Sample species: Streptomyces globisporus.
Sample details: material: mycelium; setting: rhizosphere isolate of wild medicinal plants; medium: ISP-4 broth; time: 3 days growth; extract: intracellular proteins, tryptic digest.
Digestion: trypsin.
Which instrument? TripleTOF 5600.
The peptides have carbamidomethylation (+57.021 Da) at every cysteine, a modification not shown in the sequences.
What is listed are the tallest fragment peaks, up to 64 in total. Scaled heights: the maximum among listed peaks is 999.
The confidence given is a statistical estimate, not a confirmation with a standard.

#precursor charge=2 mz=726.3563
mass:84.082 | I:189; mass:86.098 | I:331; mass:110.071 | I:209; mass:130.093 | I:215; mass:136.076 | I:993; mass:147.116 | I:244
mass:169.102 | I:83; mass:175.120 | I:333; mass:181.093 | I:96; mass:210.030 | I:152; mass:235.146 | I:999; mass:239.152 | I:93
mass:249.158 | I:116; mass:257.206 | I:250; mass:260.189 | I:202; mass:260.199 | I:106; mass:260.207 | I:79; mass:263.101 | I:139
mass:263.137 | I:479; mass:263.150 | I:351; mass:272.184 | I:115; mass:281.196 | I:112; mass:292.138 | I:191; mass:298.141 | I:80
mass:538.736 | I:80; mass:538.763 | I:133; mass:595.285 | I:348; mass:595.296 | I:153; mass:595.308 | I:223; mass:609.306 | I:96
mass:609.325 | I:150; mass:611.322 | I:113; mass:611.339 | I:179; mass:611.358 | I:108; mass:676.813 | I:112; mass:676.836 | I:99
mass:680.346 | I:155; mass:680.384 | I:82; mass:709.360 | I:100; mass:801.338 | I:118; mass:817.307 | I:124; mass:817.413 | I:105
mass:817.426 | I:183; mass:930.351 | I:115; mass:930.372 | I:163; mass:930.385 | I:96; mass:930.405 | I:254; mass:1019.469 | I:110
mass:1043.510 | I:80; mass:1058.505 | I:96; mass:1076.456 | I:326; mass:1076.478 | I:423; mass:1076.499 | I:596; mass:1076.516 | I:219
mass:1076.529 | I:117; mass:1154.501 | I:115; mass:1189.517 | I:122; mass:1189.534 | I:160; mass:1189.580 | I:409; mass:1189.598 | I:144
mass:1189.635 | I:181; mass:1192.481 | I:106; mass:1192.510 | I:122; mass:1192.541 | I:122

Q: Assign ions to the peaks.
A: 260.199 y2 +LK, 609.325 y5 +GYE, 817.426 y7 +HA, 1019.469 y9 +SD, 1076.499 y10 +G, 538.763 y10^2, 1189.580 y11 +L, 595.296 y11^2, 676.836 y12^2 +Y, 263.137 b2 +VY, 1192.541 b11, 1058.505 y10-H2O, 235.146 a2, 84.082 imm. K-NH3, 86.098 imm. L/I, 110.071 imm. H, 136.076 imm. Y

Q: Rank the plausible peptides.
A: VYLGSDHAGYELK
Conf.: 99%
Alternative assignments: n/a

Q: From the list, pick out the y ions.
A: y2, y5, y7, y9, y10, y11 and y12.

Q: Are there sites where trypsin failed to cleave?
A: None.

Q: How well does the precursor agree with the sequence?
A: By calculation the m/z is 726.3619, which means an error of -7.7 ppm.

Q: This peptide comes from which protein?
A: Ribose-5-phosphate isomerase B (D3105_32870, A0A423UQ10), residues 3 to 15 (shared; other genes: 1).